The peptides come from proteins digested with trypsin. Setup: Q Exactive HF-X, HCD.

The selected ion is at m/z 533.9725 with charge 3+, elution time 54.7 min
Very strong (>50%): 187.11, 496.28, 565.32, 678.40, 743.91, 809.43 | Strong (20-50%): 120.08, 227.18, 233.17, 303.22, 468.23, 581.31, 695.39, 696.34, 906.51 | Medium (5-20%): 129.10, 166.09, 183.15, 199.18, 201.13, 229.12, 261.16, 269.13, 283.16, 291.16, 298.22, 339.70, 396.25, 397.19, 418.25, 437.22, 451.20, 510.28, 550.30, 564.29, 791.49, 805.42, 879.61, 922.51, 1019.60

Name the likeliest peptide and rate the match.
IPGNQAIDILFDRK
P(correct): 0.99
Next best: none found

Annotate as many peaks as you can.
303.22 [y2 +RK]; 418.25 [y3 +D]; 565.32 [y4 +F]; 283.16 [y4++]; 678.40 [y5 +L]; 339.70 [y5++]; 791.49 [y6 +I]; 396.25 [y6++]; 906.51 [y7 +D]; 1019.60 [y8 +I]; 695.39 [y12++]; 743.91 [y13++ +P]; 496.28 [y13+++]; 510.28 [b5]; 581.31 [b6 +A]; 809.43 [b8 +ID]; 922.51 [b9 +I]; 129.10 [y1-H2O]; 564.29 [b6-NH3]; 183.15 [a2]; 199.18 [int IL-CO]; 201.13 [int ID-CO]; 227.18 [int IL]; 229.12 [int ID]; 233.17 [int LF-CO]; 261.16 [int LF]; 269.13 [int PGN]; 397.19 [int PGNQ]; 468.23 [int PGNQA]; 120.08 [immonium F]